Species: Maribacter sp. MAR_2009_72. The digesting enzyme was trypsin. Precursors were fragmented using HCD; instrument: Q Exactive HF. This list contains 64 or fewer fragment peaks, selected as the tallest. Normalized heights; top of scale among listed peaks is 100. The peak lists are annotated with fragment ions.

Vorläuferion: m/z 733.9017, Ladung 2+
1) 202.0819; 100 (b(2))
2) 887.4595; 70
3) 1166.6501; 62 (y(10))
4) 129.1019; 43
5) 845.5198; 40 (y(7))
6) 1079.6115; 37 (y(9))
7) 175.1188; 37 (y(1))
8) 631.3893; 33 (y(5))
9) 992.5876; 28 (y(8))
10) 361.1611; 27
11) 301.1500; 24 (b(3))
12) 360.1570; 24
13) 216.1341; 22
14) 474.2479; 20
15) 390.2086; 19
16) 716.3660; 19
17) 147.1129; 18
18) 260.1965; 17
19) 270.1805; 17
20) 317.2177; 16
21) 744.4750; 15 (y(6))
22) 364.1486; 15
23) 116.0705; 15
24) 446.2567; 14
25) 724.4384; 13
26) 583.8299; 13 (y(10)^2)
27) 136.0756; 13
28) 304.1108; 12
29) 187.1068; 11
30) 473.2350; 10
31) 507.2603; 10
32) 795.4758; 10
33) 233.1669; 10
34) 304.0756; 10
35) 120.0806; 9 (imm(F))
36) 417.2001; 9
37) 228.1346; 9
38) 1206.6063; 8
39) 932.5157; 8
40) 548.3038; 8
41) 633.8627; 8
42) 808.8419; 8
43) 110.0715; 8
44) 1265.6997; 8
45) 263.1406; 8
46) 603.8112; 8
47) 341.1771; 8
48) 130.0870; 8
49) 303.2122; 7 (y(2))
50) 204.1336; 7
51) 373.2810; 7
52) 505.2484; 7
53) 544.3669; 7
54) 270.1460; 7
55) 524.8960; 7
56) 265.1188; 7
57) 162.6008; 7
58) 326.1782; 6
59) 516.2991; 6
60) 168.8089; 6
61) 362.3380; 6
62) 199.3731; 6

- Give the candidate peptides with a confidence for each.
  SNVSSFTISQIKR
Confidence in the match: 0.99

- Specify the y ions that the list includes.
  y1, y2, y5, y6, y7, y8, y9 and y10.

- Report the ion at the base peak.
  m/z 202.0819 is assigned as b(2), that is, the first 2 residues (SN), charge 1+.

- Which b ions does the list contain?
  b2 and b3.